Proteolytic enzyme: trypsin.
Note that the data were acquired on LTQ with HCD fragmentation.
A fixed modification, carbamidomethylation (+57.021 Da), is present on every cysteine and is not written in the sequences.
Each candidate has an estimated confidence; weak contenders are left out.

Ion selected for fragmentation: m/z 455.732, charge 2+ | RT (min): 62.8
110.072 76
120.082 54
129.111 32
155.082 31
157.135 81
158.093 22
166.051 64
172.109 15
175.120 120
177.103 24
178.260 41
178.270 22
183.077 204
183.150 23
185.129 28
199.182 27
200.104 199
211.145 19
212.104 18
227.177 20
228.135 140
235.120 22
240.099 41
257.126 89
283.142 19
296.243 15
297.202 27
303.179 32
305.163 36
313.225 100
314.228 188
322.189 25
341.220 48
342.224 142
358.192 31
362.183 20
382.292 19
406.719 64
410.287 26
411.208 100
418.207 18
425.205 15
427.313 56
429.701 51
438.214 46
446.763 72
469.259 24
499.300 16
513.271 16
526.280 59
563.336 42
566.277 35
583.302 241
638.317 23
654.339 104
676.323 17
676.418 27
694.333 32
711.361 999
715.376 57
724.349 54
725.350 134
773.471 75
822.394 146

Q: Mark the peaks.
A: 175.120: y1 +R; 322.189: y2 +F; 469.259: y3 +F; 526.280: y4 +G; 583.302: y5 +G; 654.339: y6 +A; 711.361: y7 +G; 200.104: b2 +AQ; 257.126: b3 +G; 158.093: y1-NH3; 305.163: y2-NH3; 566.277: y5-NH3; 694.333: y7-NH3; 822.394: y8-NH3; 183.077: b2-NH3; 240.099: b3-NH3; 172.109: a2; 120.082: Imm-F

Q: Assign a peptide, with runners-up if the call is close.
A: {"AQGAGGFFR": 0.99}

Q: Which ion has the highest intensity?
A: Peak m/z 711.361 -> y7: the last 7 residues (GAGGFFR), charge 1+.

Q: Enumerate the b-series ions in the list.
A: b2 and b3.

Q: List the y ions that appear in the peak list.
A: y1, y2, y3, y4, y5, y6 and y7.